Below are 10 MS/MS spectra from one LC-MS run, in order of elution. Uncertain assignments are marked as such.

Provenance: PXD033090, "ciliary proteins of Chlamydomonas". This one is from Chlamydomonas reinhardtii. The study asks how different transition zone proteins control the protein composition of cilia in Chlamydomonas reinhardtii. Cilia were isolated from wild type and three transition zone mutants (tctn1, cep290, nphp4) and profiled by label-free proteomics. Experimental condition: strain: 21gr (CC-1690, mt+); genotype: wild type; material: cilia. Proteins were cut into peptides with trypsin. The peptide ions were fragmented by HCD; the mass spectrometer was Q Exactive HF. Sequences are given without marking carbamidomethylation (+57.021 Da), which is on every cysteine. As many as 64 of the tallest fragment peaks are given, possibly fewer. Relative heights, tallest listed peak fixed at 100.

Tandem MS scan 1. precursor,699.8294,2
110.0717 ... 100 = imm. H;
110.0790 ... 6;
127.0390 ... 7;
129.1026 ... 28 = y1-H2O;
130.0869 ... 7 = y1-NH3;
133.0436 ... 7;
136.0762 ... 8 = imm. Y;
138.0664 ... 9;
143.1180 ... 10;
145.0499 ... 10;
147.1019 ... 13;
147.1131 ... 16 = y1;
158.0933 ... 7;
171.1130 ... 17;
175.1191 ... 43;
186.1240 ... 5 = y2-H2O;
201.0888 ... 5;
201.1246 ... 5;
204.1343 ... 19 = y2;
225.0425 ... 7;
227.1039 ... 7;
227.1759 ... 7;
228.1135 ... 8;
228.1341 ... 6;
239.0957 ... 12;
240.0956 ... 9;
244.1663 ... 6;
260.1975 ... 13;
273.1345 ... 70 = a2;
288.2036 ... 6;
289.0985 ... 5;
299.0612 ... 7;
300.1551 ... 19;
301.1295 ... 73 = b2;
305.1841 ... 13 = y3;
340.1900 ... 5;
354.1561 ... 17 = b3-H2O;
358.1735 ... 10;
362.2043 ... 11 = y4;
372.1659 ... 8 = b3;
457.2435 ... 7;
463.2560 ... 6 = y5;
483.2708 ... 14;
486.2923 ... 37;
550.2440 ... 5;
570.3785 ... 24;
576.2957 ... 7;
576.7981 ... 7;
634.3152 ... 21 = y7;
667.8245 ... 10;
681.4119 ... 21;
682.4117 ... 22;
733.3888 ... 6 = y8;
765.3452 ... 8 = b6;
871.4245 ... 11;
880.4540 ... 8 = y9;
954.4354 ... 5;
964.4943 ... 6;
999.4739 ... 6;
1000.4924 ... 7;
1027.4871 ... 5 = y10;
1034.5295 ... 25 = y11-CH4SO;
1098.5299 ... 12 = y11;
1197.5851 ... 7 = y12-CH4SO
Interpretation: HYAM[Oxidation]FVGNTGTGK (99%)
Mods: oxidation on M4; Precursor error: +3.2 ppm; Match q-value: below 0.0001; Precursor neutral mass: 1397.644 Da

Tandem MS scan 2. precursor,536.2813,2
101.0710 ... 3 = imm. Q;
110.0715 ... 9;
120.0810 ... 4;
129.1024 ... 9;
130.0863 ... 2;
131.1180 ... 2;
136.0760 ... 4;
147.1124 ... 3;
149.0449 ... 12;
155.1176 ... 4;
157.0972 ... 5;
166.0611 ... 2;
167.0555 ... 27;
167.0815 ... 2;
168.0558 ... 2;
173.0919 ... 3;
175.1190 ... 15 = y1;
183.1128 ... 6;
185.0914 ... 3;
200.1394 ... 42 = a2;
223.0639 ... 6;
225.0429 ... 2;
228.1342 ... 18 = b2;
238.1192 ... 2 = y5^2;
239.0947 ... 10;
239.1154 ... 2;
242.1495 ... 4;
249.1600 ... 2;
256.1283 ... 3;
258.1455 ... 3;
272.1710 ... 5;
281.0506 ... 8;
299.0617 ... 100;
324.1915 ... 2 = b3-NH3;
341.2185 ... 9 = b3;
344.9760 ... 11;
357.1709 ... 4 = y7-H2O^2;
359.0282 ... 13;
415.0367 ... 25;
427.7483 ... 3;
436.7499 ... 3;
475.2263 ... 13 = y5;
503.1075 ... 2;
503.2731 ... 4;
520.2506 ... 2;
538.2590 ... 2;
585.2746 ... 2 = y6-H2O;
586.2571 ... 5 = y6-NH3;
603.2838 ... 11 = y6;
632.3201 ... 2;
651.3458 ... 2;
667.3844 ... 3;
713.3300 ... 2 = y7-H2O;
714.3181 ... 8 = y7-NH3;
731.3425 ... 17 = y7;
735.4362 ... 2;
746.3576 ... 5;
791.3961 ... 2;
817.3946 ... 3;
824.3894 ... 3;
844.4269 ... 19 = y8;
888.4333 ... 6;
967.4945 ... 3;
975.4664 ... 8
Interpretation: NLLQQGGADR (99%)
Mods: none; Precursor error: +1.1 ppm; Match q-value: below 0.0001; Precursor neutral mass: 1070.548 Da

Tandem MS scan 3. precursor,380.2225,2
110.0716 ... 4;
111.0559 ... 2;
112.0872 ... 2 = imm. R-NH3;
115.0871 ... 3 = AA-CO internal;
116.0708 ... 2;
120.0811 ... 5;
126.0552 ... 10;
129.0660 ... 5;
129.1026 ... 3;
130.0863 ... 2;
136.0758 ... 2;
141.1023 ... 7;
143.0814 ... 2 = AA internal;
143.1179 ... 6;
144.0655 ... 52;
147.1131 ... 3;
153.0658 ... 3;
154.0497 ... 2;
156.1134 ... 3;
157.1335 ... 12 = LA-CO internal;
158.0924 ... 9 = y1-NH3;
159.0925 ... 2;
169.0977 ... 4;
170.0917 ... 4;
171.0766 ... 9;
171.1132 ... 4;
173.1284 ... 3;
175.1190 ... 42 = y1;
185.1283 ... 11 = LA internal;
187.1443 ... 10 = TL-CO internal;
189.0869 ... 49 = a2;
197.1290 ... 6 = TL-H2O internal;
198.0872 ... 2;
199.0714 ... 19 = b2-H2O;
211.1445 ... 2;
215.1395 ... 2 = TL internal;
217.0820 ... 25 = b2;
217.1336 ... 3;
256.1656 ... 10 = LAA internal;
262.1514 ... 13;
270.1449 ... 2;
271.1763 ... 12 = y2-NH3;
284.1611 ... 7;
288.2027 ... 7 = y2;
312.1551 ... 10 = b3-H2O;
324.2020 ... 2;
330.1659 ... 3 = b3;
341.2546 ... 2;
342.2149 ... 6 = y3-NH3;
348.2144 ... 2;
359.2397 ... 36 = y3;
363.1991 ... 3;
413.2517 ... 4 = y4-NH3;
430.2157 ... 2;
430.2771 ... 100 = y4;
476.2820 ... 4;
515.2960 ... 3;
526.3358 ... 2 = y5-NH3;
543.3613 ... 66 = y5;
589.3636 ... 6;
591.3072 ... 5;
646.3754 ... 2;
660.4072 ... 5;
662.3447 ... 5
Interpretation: DTLAAIR (80%); something unlisted (20%)
Precursor neutral mass: 758.430 Da

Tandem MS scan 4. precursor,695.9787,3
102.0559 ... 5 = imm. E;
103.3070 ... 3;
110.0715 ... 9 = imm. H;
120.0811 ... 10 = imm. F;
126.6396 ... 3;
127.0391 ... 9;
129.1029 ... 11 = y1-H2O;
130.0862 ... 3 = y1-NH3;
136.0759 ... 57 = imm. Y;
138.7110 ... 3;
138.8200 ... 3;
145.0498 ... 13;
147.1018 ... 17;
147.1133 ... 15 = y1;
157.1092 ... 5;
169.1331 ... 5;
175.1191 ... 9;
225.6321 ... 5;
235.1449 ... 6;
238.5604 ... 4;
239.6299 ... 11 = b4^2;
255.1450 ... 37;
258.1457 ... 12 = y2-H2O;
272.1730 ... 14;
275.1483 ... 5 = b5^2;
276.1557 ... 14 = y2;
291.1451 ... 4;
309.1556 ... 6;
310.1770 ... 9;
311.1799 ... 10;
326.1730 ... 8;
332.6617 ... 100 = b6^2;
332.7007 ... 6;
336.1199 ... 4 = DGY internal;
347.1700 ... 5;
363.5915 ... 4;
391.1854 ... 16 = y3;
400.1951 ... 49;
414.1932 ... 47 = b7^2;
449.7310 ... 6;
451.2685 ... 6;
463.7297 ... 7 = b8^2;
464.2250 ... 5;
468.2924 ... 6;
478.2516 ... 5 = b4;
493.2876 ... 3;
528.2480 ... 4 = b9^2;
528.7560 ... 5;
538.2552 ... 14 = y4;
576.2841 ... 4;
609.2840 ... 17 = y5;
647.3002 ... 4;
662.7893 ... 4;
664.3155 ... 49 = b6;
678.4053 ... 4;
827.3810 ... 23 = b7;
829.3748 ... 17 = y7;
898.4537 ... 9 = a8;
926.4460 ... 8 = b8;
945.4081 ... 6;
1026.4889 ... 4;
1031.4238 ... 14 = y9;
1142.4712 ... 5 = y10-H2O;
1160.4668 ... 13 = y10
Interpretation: RPSHADYVESDGYAFDEK (99%)
Mods: none; Precursor error: +3.2 ppm; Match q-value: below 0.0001; Precursor neutral mass: 2084.914 Da

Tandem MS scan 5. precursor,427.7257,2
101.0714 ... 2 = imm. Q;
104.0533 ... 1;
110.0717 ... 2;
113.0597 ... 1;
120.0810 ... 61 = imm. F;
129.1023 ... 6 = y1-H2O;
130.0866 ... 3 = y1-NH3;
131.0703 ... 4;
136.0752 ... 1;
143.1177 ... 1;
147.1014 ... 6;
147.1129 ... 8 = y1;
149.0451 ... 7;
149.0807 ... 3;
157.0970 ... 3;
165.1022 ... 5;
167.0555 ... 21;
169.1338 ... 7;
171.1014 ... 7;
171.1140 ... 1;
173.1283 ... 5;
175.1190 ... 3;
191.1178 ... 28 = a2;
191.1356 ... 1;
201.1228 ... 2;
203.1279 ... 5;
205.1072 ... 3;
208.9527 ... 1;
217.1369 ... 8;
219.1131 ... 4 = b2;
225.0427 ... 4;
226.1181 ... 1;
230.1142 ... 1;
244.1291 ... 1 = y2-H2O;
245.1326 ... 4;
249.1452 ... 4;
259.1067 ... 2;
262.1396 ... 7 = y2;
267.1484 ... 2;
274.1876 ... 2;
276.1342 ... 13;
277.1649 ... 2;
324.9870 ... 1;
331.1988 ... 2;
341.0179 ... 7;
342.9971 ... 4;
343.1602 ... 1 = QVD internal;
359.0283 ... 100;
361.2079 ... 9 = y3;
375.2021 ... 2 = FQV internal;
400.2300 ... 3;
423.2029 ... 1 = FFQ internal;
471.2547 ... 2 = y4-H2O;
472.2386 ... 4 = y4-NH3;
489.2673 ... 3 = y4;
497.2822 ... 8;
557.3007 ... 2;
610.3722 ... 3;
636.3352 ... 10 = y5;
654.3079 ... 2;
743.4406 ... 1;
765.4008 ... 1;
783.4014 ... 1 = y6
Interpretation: AFFQVDK (99%)
Mods: none; Precursor error: +4.0 ppm; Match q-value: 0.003; Precursor neutral mass: 853.437 Da

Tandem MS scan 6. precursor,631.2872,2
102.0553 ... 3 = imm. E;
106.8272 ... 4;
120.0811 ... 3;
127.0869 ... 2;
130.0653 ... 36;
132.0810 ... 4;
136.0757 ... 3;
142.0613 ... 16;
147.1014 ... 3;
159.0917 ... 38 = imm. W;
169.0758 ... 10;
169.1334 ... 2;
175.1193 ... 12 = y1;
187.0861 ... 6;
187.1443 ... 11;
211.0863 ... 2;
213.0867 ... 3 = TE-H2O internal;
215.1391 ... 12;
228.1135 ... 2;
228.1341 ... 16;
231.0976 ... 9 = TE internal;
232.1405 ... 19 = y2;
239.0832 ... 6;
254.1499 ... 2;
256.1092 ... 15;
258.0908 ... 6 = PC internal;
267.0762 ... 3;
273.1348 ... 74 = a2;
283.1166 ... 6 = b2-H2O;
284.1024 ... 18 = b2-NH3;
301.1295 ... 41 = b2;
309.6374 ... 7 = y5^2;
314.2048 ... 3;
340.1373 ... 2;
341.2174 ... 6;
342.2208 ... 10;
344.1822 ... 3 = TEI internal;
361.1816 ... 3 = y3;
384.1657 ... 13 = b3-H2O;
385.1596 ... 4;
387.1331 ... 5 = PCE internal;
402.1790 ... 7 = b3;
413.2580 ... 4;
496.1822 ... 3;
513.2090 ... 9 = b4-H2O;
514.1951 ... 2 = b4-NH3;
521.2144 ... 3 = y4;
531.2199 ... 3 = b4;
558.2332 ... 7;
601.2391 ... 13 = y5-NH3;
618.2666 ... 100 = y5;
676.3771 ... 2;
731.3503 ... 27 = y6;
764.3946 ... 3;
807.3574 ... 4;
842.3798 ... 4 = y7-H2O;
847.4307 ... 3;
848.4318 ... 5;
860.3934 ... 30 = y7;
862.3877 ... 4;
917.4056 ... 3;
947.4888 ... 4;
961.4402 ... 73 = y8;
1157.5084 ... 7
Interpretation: NWTEIPCEGR (99%)
Mods: only the fixed ones; Precursor error: +3.3 ppm; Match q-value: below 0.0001; Precursor neutral mass: 1260.560 Da

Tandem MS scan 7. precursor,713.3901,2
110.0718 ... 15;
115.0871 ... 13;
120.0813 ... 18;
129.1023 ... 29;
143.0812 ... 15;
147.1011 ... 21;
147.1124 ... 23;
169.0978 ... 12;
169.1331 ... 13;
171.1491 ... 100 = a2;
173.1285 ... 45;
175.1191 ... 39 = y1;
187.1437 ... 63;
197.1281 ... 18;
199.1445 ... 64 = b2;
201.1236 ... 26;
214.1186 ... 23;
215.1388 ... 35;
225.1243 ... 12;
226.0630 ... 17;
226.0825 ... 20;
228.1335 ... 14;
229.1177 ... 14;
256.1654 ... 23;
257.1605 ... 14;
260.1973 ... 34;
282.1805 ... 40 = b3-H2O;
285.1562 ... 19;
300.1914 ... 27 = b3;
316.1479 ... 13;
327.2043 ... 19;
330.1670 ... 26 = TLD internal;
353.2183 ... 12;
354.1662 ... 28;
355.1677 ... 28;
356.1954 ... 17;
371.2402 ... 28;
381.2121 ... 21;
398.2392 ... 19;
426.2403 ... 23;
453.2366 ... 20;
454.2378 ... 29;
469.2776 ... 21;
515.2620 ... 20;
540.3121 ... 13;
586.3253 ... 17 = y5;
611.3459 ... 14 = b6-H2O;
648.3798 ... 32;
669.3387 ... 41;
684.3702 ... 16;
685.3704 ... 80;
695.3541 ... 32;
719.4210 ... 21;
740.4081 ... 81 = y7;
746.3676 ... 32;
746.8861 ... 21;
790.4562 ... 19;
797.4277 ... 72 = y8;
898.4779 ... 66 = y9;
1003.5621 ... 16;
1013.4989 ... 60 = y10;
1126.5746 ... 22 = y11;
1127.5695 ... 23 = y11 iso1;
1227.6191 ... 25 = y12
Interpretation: VVTLDTGPGPNSLR (99%)
Mods: none; Precursor error: +2.3 ppm; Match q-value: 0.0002; Precursor neutral mass: 1424.766 Da

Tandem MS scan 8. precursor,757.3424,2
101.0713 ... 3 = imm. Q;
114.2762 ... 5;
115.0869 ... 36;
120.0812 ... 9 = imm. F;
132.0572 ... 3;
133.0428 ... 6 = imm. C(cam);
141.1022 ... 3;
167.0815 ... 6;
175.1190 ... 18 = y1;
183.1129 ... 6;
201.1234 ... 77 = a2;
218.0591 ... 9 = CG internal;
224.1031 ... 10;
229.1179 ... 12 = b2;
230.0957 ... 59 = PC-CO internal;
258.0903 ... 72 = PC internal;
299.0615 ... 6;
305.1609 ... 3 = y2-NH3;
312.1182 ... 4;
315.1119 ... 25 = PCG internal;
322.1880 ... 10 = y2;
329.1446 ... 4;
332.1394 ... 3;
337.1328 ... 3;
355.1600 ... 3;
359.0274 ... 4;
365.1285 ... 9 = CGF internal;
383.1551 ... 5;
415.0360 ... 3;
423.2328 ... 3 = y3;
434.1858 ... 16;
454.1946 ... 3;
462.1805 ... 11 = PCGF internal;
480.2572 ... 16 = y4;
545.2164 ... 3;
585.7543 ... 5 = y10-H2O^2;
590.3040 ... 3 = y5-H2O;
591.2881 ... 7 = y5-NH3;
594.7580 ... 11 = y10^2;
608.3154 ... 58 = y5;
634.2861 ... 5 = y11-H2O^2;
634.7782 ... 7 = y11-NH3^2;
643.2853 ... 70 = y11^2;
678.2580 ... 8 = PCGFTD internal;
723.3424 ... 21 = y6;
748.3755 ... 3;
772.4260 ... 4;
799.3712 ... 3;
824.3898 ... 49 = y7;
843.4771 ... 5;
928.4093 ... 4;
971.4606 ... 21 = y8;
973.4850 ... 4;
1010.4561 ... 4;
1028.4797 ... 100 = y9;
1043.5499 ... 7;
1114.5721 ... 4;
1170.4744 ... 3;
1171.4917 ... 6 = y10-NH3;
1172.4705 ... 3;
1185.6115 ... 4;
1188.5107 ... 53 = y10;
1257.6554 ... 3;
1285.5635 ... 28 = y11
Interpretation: DLPCGFTDQGTFR (99%)
Mods: only the fixed ones; Precursor error: +2.3 ppm; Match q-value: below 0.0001; Precursor neutral mass: 1512.670 Da

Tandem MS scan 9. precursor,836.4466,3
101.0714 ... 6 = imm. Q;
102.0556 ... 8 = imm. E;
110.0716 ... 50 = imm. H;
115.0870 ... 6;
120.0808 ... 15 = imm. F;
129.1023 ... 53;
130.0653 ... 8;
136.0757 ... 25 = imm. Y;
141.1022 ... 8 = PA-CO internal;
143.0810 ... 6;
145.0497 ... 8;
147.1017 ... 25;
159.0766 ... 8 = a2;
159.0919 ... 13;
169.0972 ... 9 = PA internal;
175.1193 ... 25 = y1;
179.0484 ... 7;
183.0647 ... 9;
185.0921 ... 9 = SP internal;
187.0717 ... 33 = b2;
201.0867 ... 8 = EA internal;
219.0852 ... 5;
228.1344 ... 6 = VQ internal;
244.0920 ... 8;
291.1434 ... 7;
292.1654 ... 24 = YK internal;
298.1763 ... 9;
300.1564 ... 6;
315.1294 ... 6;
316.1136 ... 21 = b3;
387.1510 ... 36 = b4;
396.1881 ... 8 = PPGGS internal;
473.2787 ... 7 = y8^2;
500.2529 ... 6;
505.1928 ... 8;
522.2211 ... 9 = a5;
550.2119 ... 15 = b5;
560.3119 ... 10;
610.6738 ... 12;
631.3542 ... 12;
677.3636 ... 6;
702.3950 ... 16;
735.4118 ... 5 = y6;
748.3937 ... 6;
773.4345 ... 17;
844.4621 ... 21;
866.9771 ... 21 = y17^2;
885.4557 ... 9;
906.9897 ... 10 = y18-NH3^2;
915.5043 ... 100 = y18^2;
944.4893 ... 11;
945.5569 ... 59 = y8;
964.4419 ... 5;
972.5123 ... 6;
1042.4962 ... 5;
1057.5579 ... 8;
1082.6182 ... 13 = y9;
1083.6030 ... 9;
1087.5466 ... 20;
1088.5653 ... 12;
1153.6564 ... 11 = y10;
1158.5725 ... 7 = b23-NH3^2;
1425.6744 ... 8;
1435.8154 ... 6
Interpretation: GEEAYKPPGGSPAIAHPLVQVSFR (90%)
Mods: none; Precursor error: +8.4 ppm; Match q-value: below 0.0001; Precursor neutral mass: 2506.318 Da

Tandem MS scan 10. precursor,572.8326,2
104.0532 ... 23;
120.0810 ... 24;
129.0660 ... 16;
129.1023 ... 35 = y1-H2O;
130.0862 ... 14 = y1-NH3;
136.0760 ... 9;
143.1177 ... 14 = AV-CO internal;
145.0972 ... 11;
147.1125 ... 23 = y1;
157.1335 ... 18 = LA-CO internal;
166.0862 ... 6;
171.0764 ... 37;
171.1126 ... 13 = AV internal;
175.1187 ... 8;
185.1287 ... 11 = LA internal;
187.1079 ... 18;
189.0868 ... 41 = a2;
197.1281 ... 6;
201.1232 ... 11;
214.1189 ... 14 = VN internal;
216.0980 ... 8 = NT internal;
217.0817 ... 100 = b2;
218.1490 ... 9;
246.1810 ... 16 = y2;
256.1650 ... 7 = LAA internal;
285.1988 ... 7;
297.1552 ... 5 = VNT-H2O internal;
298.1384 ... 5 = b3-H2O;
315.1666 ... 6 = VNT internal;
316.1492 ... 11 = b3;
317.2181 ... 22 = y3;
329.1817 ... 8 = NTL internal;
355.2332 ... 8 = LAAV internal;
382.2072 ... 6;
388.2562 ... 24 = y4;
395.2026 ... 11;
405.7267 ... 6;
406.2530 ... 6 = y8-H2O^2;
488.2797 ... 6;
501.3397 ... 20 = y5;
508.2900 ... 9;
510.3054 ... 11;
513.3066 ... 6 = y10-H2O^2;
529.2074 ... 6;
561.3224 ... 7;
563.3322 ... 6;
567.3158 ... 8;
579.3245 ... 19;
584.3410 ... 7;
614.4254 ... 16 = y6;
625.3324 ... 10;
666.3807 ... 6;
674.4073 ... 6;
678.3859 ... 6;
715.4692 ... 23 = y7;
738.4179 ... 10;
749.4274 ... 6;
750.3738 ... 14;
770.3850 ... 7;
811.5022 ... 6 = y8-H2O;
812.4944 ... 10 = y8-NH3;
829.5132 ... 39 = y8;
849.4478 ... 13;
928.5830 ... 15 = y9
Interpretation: TDVNTLLAAVK (99%)
Mods: none; Precursor error: +0.6 ppm; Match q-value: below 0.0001; Precursor neutral mass: 1143.651 Da